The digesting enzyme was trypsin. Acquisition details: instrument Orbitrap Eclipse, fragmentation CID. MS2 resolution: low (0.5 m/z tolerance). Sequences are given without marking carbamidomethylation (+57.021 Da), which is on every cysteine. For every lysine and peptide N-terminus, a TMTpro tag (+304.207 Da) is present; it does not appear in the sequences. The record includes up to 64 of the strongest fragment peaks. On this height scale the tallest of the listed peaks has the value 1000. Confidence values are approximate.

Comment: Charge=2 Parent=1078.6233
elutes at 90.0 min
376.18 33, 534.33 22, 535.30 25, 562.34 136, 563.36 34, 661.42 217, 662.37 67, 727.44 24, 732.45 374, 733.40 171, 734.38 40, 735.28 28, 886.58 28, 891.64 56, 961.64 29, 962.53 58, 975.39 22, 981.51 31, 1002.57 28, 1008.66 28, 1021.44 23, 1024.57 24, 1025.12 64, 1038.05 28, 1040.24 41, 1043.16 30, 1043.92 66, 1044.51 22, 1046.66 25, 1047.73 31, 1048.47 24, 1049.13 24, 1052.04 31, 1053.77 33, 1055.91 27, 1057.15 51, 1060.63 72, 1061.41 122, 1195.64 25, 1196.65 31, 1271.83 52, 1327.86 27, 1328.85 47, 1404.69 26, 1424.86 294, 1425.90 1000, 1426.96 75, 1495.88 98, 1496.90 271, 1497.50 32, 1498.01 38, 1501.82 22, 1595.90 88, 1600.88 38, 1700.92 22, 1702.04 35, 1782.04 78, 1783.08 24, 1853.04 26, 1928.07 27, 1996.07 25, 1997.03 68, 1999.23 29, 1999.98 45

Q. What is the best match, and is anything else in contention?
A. AGEVAPGPLVAYAVTPALR
Assignment confidence: 99%

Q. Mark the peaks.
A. 727.44 is y(7)+, 961.64 is y(9)+, 1060.63 is y(10)+, 1327.86 is y(13)+, 1424.86 is y(14)+, 1495.88 is y(15)+, 376.18 is b(1)+, 562.34 is b(3)+, 661.42 is b(4)+, 732.45 is b(5)+, 886.58 is b(7)+, 1195.64 is b(10)+, 1700.92 is b(15)+, 534.33 is a(3)+, 563.36 is b(3)+ 13C, 662.37 is b(4)+ 13C, 733.40 is b(5)+ 13C

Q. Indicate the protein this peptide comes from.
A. Uncharacterized protein (KY5_3167c, A0A291Q9M7), residues 18 to 36.